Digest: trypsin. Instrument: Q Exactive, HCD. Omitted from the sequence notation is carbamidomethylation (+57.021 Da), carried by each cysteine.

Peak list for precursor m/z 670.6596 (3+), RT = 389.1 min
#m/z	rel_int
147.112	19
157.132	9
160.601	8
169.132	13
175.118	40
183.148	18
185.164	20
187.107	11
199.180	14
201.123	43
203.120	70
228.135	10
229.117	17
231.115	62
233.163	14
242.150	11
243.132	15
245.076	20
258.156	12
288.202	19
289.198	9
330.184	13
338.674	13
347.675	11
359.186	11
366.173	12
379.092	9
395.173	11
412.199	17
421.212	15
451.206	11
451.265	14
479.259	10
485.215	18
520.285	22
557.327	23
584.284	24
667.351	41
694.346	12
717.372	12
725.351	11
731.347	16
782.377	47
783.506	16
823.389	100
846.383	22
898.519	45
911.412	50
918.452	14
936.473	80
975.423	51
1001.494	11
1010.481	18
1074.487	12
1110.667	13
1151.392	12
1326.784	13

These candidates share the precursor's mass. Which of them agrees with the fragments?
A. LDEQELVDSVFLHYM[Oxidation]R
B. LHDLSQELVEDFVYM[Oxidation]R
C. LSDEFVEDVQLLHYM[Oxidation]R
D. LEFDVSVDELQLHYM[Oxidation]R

LHDLSQELVEDFVYM[Oxidation]R, option B.

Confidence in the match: very high, 98%
Labelled peaks: [(823.39, "b(7)"), (936.47, "b(8)"), (975.42, "y(7)"), (782.38, "y(6)-CH4SO"), (667.35, "y(5)-CH4SO"), (175.12, "y(1)"), (584.28, "y(4)"), (520.29, "y(4)-CH4SO"), (846.38, "y(6)"), (485.22, "y(3)"), (412.20, "b(7)^2+"), (731.35, "y(5)"), (451.27, "a(4)"), (918.45, "b(8)-H2O"), (338.67, "b(6)-H2O^2+"), (1074.49, "y(8)"), (366.17, "b(3)"), (258.16, "y(2)-CH4SO"), (694.35, "b(6)"), (347.68, "b(6)^2+"), (479.26, "b(4)")]